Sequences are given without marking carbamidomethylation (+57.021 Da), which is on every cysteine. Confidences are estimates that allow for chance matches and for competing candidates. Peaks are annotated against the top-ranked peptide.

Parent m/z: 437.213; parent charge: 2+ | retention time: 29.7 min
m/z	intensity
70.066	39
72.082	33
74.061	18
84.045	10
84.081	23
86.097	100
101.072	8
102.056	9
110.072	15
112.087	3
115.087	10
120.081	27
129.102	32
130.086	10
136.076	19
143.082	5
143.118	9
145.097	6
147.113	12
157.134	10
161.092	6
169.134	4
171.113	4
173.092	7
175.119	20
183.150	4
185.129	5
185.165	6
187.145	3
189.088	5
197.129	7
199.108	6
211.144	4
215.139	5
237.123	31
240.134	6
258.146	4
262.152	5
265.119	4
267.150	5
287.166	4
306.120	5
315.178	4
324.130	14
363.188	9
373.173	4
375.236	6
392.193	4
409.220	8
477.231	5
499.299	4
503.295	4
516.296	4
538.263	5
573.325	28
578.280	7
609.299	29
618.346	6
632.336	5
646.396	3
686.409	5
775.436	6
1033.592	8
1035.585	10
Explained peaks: 175.119: y1 +R | 262.152: y2 +S | 409.220: y3 +F | 538.263: y4 +E | 609.299: y5 +A | 265.119: b2 +TY | 392.193: y3-NH3 | 74.061: a1 | 237.123: a2 | 84.045: E-H2O immonium | 102.056: E immonium | 112.087: R-NH3 immonium | 120.081: F immonium | 136.076: Y immonium
Interpretation: TYAEFSR (prob. 0.90)
PTMs: none
Elemental formula: C39H56N10O13
Intensity explained: 27%
Cleavages seen: 5 of 6
Residues whose order the peaks leave open: T1-Y2

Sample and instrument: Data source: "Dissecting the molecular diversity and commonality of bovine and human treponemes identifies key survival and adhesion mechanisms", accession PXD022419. Experimental condition: organism: Treponema phagedenis; material: cell pellet. Digestion of the proteins employed trypsin. The mass spectrometer was Q Exactive.